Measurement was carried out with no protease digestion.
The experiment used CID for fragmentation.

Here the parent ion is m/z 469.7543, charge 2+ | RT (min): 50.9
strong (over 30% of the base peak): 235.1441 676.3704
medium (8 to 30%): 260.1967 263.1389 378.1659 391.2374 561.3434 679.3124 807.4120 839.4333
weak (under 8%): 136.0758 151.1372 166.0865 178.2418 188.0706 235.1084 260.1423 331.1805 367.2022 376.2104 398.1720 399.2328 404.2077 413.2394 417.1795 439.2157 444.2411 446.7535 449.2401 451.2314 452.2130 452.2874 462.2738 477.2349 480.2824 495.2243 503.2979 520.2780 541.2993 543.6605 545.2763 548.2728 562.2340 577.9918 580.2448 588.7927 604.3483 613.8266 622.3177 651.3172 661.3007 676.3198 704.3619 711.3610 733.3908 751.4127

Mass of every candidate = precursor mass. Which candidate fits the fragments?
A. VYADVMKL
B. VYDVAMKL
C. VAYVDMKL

B, sequence VYDVAMKL.

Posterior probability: 0.99
Peaks accounted for: y6 = 676.3704, a2 = 235.1441, b6 = 679.3124, b2 = 263.1389, b3 = 378.1659, b7 = 807.4120, y5 = 561.3434, y2 = 260.1967, y7 = 839.4333, y3 = 391.2374, b5 = 548.2728, a4 = 449.2401, imm. Y = 136.0758, b4 = 477.2349, b7 2+ = 404.2077, y4 = 462.2738, int(AMK) = 331.1805, int(MK) = 260.1423, int(DVAM) = 417.1795, b6-H2O = 661.3007, a5 = 520.2780, a6 = 651.3172